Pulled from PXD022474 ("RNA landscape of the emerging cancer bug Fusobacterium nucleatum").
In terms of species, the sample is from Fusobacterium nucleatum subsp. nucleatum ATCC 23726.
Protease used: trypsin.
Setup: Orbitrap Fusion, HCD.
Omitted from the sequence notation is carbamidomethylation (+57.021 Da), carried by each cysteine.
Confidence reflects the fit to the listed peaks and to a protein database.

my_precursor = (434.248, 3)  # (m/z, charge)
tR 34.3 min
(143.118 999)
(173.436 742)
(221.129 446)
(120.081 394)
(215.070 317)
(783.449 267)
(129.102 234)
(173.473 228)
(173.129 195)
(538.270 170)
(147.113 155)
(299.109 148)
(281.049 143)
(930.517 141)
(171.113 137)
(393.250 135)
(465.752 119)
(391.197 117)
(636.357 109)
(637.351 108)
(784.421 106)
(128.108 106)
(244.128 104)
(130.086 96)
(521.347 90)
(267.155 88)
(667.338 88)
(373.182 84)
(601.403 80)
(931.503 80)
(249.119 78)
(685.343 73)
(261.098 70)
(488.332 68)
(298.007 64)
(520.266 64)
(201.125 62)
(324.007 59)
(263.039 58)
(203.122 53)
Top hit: GLVTFFDKFVK
Estimated probability: 0.99
Mods: none
Elemental formula: C65H97N13O15
Share of listed intensity explained: 44%
Neutral mass: 1299.722 Da
Order taken from the database: G1-L2, V3-T4, F6-D7, F9-V10
Ions assigned: 120.081 [immonium F], 129.102 [y(1)-H2O], 130.086 [y(1)-NH3], 143.118 [a(2)], 147.113 [y(1)], 171.113 [b(2)], 391.197 [int FDK], 393.250 [y(3)], 465.752 [y(7)^2+], 521.347 [y(4)], 538.270 [int FFDK], 783.449 [y(6)], 930.517 [y(7)]